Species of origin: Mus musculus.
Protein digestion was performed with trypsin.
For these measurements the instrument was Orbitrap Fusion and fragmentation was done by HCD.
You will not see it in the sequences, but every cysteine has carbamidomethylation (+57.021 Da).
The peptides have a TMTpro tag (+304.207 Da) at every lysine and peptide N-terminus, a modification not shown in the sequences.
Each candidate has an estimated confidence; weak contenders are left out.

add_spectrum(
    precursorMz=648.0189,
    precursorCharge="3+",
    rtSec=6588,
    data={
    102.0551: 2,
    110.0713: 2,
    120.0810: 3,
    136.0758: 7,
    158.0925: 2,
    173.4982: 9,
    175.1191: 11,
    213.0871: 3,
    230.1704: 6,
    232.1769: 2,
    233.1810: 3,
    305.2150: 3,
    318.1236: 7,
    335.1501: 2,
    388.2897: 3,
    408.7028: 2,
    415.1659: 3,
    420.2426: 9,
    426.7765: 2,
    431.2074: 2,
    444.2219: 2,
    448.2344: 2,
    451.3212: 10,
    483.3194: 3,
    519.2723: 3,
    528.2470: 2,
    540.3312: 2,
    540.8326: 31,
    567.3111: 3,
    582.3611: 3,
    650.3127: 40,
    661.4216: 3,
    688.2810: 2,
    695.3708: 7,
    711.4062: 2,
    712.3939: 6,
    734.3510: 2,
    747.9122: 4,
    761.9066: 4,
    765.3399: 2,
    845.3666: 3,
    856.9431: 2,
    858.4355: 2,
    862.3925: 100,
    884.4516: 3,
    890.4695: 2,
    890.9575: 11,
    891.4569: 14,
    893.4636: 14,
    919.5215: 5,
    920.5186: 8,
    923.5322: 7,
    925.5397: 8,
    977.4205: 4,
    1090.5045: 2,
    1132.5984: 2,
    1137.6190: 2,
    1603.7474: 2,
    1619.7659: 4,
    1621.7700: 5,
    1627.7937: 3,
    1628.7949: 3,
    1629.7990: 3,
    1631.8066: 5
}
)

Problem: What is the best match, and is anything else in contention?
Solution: {"DKLDPDMALCR": "99%"}

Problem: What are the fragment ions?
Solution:
862.3925: y7
650.3127: y5
540.8326: b4 2+
175.1191: y1
420.2426: b1
318.1236: y2-NH3
712.3939: b7 2+
747.9122: b8 2+
761.9066: y10 2+
977.4205: y8
305.2150: cleaved tag
213.0871: internal-DP
415.1659: internal-PDMA
845.3666: y7-NH3
519.2723: y4
661.4216: internal-KLD
483.3194: b3 2+
335.1501: y2
431.2074: y3-NH3
426.7765: b2 2+
448.2344: y3
1090.5045: y9
158.0925: y1-NH3
765.3399: y6
688.2810: internal-PDMALC
528.2470: internal-PDMAL

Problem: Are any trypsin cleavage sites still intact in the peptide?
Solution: Missed sites: 1, after K2.

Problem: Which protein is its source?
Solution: Procollagen-lysine,2-oxoglutarate 5-dioxygenase 2 (Plod2, Q9R0B9), residues 485 to 495.

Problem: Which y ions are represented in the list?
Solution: y1, y2, y3, y4, y5, y6, y7, y8, y9 and y10.

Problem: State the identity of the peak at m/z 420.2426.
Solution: m/z 420.2426 is due to b1, that is, the first residue (D), charge 1+.